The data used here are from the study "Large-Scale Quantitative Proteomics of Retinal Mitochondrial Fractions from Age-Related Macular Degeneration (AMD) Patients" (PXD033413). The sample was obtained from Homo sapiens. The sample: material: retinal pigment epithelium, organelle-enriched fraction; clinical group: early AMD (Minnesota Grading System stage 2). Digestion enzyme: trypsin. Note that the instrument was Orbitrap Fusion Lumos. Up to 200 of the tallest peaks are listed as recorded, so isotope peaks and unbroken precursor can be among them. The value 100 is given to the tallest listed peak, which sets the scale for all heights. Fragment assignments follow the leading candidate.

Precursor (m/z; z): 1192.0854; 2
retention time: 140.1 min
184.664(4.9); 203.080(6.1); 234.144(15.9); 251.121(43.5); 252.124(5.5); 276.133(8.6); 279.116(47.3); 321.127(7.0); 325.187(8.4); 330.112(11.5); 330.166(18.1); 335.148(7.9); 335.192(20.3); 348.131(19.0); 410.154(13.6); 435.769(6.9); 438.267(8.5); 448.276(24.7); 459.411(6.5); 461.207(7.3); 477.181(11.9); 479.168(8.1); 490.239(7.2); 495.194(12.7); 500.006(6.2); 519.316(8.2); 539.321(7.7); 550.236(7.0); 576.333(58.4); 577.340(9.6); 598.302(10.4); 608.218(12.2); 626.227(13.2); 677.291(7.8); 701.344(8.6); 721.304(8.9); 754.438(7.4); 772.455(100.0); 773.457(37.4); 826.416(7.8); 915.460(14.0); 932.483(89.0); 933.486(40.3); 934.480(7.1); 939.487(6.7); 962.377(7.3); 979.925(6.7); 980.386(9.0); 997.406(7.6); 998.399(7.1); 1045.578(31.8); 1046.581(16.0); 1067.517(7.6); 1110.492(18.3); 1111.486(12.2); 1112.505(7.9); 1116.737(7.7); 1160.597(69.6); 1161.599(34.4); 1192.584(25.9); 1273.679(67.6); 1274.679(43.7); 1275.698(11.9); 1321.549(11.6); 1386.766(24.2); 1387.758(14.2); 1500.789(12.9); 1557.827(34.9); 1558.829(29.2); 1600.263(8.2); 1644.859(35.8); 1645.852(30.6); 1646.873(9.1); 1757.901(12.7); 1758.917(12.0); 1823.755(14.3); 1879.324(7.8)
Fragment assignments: 772.455 = y8; 932.483 = y9; 1160.597 = y11; 1273.679 = y12; 576.333 = y6; 279.116 = b2; 1274.679 = y12+i; 251.121 = a2; 933.486 = y9+i; 773.457 = y8+i; 1644.859 = y16; 1557.827 = y15; 1161.599 = y11+i; 1045.578 = y10; 1645.852 = y16+i; 1558.829 = y15+i; 448.276 = y4; 1386.766 = y13; 335.192 = y3; 1110.492 = b10; 330.166 = internal SEL; 1046.581 = y10+i; 234.144 = y2; 1387.758 = y13+i; 915.460 = y9-NH3; 410.154 = b3; 626.227 = b5; 1111.486 = b10+i; 608.218 = b5-H2O; 577.340 = y6+i; 980.386 = b9-NH3; 721.304 = b6-H2O; 438.267 = internal PVGAL; 325.187 = internal PVGA; 519.316 = y5; 539.321 = internal PVGALT; 997.406 = b9; 754.438 = y8-H2O; 461.207 = internal MSEL; 252.124 = a2+i
Top candidate: MFMSELSGNIIDIC[Carbamidomethyl]PVGALTSK [0.99]
PTMs: carbamidomethylation on C14; Theoretical neutral mass: 2382.1633 Da; Explained intensity: 76%; Backbone bonds with an ion: 16 of 21; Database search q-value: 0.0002; Protein: NADH-ubiquinone oxidoreductase 75 kDa subunit, mitochondrial (NDUFS1, P28331); Neutral mass: 2382.156 Da